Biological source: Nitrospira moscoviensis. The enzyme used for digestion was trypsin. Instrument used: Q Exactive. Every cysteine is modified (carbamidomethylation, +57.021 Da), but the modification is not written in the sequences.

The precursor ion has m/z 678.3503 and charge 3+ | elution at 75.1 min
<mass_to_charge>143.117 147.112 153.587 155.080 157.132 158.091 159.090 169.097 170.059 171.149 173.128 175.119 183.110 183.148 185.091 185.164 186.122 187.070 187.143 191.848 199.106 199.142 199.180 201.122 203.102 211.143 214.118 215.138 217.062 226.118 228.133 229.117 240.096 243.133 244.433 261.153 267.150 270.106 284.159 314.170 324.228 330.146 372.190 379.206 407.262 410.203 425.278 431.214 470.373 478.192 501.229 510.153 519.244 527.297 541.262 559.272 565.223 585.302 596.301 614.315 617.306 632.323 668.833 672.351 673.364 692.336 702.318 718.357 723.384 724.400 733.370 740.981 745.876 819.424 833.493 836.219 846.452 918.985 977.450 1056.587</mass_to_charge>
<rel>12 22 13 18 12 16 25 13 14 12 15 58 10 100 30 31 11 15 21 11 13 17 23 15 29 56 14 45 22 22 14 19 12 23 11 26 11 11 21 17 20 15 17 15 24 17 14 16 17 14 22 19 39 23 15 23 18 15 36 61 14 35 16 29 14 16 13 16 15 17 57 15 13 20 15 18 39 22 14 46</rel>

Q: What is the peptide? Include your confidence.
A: TTVEQIM[Oxidation]SAPILTIEENK
How sure: very strong

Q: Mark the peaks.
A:
147.112	y1 +K
261.153	y2 +N
519.244	y4 +EE
632.323	y5 +I
733.370	y6 +T
846.452	y7 +L
1056.587	y9 +PI
203.102	b2 +TT
431.214	b4 +VE
559.272	b5 +Q
672.351	b6 +I
977.450	b9 +M[Oxidation]SA
372.190	y3-H2O
501.229	y4-H2O
614.315	y5-H2O
185.091	b2-H2O
284.159	b3-H2O
541.262	b5-H2O
324.228	int. PIL

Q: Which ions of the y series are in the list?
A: y1, y2, y4, y5, y6, y7 and y9.

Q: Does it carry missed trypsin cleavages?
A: No missed cleavages.

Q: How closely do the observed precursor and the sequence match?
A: Against the calculated m/z of 678.3539, the error is -5.3 ppm.

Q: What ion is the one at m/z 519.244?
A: m/z 519.244 is y4: the last 4 residues (EENK), charge 1+.